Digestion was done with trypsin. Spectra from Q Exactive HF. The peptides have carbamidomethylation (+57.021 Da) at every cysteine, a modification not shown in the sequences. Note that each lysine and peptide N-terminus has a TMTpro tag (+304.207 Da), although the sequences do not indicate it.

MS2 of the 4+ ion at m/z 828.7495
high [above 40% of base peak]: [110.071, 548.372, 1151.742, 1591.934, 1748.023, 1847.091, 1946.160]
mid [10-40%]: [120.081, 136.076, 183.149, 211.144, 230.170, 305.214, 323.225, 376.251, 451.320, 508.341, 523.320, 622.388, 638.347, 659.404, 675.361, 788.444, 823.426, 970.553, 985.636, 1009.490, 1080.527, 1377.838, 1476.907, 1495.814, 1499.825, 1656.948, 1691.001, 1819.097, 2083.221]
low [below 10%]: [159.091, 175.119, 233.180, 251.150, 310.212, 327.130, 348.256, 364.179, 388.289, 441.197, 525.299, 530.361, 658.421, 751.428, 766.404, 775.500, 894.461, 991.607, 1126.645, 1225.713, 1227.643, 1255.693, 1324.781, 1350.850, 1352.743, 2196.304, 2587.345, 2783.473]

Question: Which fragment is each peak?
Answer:
1748.023 → b11
110.071 → immonium H
548.372 → y2
1847.091 → b12
1946.160 → b13
1151.742 → b5
1591.934 → b9
622.388 → b3
451.320 → y1
523.320 → b2
985.636 → y6
1691.001 → b10
305.214 → tag ion
2083.221 → b14
659.404 → y3-NH3
1819.097 → a12
376.251 → b1
1377.838 → b7
120.081 → immonium F
211.144 → PL internal
1476.907 → b8
970.553 → PKPEVD internal
183.149 → PL-CO internal
775.500 → y4
658.421 → y3-H2O
348.256 → a1
441.197 → PEVD internal
530.361 → y2-H2O
251.150 → HL internal
2196.304 → b15
310.212 → PLV internal

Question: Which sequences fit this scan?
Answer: AFVPKPEVDVGVVHLMPLVQPK (confidence 0.99)

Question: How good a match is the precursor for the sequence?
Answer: Taking 828.7488 as the calculated m/z, the error equals +0.8 ppm.